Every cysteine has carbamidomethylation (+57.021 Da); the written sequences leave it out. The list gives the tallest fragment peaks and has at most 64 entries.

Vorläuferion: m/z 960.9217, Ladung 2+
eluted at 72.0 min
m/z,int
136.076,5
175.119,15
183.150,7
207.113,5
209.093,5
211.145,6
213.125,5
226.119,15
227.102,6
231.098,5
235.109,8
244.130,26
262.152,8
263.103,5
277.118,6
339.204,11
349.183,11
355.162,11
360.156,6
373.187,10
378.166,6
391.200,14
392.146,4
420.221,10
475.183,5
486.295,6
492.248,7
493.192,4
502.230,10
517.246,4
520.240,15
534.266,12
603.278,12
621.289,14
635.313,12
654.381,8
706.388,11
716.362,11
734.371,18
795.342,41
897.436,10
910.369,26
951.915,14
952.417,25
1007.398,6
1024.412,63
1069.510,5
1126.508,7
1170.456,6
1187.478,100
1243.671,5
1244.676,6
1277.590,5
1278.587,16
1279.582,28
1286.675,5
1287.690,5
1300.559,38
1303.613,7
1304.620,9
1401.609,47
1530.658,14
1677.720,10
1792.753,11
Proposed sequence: KDFETLYNDCTNASSR
Conf.: firm, 99%
Precursor mass error: -1.6 ppm; Intensity explained: 79%; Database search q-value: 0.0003; Protein: Dachshund homolog 1 (DACH1, Q9UI36); Protein positions: 270-285; Taxon: Homo sapiens; Precursor neutral mass: 1919.829 Da; Stretches of unproven order: none
Assigned peaks: 136.076 Y immonium | 175.119 y1 | 226.119 b2-H2O | 227.102 b2-NH3 | 231.098 internal-ET | 235.109 internal-DF-CO | 244.130 b2 | 262.152 y2 | 263.103 internal-DF | 277.118 internal-FE | 349.183 y3 | 360.156 internal-FET-H2O | 373.187 b3-H2O | 378.166 internal-FET | 391.200 b3 | 392.146 internal-DFE | 420.221 y4 | 492.248 a4 | 493.192 internal-DFET | 502.230 b4-H2O | 520.240 b4 | 534.266 y5 | 603.278 b5-H2O | 621.289 b5 | 635.313 y6 | 716.362 b6-H2O | 734.371 b6 | 795.342 y7 | 897.436 b7 | 910.369 y8 | 951.915 prec-H2O^2 | 952.417 prec-NH3^2 | 1024.412 y9 | 1126.508 b9 | 1170.456 y10-NH3 | 1187.478 y10 | 1300.559 y11 | 1401.609 y12 | 1530.658 y13 | 1677.720 y14 | 1792.753 y15

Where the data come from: The protease here was trypsin. Acquired on Q Exactive HF with HCD.